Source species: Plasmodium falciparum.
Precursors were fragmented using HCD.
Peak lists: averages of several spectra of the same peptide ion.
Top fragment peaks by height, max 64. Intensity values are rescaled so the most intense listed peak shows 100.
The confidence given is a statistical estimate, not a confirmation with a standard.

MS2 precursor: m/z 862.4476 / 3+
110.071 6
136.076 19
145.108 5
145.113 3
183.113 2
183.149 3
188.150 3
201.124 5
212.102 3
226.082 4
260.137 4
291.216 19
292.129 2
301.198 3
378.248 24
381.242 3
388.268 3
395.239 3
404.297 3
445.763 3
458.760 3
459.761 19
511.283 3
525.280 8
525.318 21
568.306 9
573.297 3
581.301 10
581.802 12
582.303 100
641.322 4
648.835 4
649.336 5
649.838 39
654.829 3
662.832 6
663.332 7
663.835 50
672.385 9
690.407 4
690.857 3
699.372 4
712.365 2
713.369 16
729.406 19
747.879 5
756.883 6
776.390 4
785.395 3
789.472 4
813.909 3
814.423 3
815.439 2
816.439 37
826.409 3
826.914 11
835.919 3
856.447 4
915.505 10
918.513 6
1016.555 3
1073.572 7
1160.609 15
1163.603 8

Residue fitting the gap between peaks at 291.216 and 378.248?
The observed gap, 87.032, agrees with the residue mass of serine (S), 87.032.

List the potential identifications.
(itraq4)-DGTK(itraq4)VEMNYVSGTVSGFFSK(itraq4) (confidence 99%)

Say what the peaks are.
582.30 (b8++), 663.84 (b9++), 816.44 (y6), 378.25 (y2), 525.32 (y3), 136.08 (imm. Y), 291.22 (y1), 729.41 (y5), 459.76 (b6++), 713.37 (b10++), 1160.61 (y10), 826.91 (b13-H2O++), 915.51 (y7), 672.39 (y4), 525.28 (b7++), 1163.60 (b8), 1073.57 (y9), 918.51 (b6), 756.88 (b11++), 201.12 (internal TV), 145.11 (whole tag), 747.88 (b11-H2O++), 789.47 (b5), 260.14 (b1), 690.41 (b4), 856.45 (prec-H2O+++), 776.39 (b12-H2O++), 573.30 (b8-H2O++), 1016.56 (y8), 835.92 (b13++), 395.24 (b5++), 785.40 (b12++), 654.83 (b9-H2O++), 292.13 (internal SGF), 183.11 (internal TV-H2O)

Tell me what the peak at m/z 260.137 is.
You are looking at b1 at m/z 260.137, which corresponds to the first residue (D), charge 1+.

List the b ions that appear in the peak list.
b1, b4, b5, b6, b7, b8, b9, b10, b11, b12 and b13.

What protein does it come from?
Plasmepsin I (PMI, Q7KQM4), residues 192 to 211; the same sequence is also encoded elsewhere (other genes: 1).

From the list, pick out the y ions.
y1, y2, y3, y4, y5, y6, y7, y8, y9 and y10.